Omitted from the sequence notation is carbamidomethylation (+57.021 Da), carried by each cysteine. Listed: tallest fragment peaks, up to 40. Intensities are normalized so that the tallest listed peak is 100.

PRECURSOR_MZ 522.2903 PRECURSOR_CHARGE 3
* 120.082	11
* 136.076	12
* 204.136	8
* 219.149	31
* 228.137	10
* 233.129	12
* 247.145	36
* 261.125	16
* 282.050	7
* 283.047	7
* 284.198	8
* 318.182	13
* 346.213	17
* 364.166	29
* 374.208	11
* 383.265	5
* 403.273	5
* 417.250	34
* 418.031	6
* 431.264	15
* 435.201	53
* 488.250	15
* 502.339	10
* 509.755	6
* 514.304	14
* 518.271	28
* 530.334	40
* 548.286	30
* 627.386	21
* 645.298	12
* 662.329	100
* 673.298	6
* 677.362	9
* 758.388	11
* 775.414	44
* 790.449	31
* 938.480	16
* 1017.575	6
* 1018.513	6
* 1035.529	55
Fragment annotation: y6 662.329 | y9 1035.529 | y4 435.201 | y7 775.414 | b5 530.334 | b2 247.145 | b4 417.250 | a2 219.149 | b7 790.449 | y5 548.286 | y3 364.166 | y9^2+ 518.271 | b6 627.386 | b3 346.213 | int(PY) 261.125 | y8 938.480 | int(FVAI) 431.264 | int(PYLN) 488.250 | int(FVA) 318.182 | y6-NH3 645.298 | int(PY-CO) 233.129 | imm(Y) 136.076 | int(IPY) 374.208 | imm(F) 120.082 | y7-NH3 758.388 | a5 502.339 | int(LN) 228.137 | int(VAI) 284.198 | y2 204.136 | y9-NH3^2+ 509.755 | b9 1017.575 | y9-NH3 1018.513
Best match: VFVAIPYLNLACGK
Certainty: 0.99
Close rivals: nothing close
PTMs: only the fixed ones | Elemental formula: C74H117N17O18S | Precursor error: +0.5 ppm | Intensity explained: 93% | Bonds covered: 11 of 13 | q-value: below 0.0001 | Observed mass: 1563.849 Da | Stretches of unproven order: V1-F2, G13-K14

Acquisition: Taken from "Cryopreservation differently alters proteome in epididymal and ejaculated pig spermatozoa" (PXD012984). organism=Sus scrofa domesticus. Sample details: material: spermatozoa. The digestion used trypsin. For these measurements the instrument was TripleTOF 5600.